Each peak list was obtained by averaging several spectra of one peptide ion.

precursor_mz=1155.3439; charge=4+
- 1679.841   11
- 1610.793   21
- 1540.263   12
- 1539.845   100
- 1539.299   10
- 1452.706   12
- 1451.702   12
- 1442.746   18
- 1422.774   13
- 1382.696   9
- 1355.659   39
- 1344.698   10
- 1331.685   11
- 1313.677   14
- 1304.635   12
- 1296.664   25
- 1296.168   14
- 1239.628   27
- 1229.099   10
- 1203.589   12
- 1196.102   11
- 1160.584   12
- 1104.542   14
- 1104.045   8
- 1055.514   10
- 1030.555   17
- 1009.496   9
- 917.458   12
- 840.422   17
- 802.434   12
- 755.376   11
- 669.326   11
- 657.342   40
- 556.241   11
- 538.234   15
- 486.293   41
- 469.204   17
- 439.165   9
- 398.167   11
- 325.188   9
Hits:
1) Q[-17.0265]AGLPPGVLN[+0.9840]LVQGGRETGQALSALEDLDGLLFTGSANTGYQLHR (highly likely)
Formula: C202H321N57O67
Calculated monoisotopic mass: 4617.3463 Da
Explained intensity: 29%
From protein: N-succinylglutamate 5-semialdehyde dehydrogenase (astD, P76217)
Location: 186-230
Protein's organism: Escherichia coli
Order not shown by the fragments: Q1-R16, E17-Q20, E26-D29, G30-L32, G35-R45
Annotation:
- 1679.841   11 <n/a>
- 1610.793   21 <n/a>
- 1540.263   12 <n/a>
- 1539.845   100 <n/a>
- 1539.299   10 <y29++>
- 1452.706   12 <y13 iso1>
- 1451.702   12 <y13>
- 1442.746   18 <b29++>
- 1422.774   13 <n/a>
- 1382.696   9 <n/a>
- 1355.659   39 <n/a>
- 1344.698   10 <n/a>
- 1331.685   11 <y25++>
- 1313.677   14 <n/a>
- 1304.635   12 <y12>
- 1296.664   25 <y24++ iso1>
- 1296.168   14 <y24++>
- 1239.628   27 <y23++>
- 1229.099   10 <n/a>
- 1203.589   12 <y11>
- 1196.102   11 <y22++>
- 1160.584   12 <y21++>
- 1104.542   14 <y20++ iso1>
- 1104.045   8 <y20++>
- 1055.514   10 <n/a>
- 1030.555   17 <n/a>
- 1009.496   9 <n/a>
- 917.458   12 <n/a>
- 840.422   17 <n/a>
- 802.434   12 <n/a>
- 755.376   11 <n/a>
- 669.326   11 <n/a>
- 657.342   40 <n/a>
- 556.241   11 <n/a>
- 538.234   15 <n/a>
- 486.293   41 <n/a>
- 469.204   17 <n/a>
- 439.165   9 <n/a>
- 398.167   11 <n/a>
- 325.188   9 <n/a>

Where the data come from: The sample under study is from Escherichia coli. Fragmentation was done with HCD.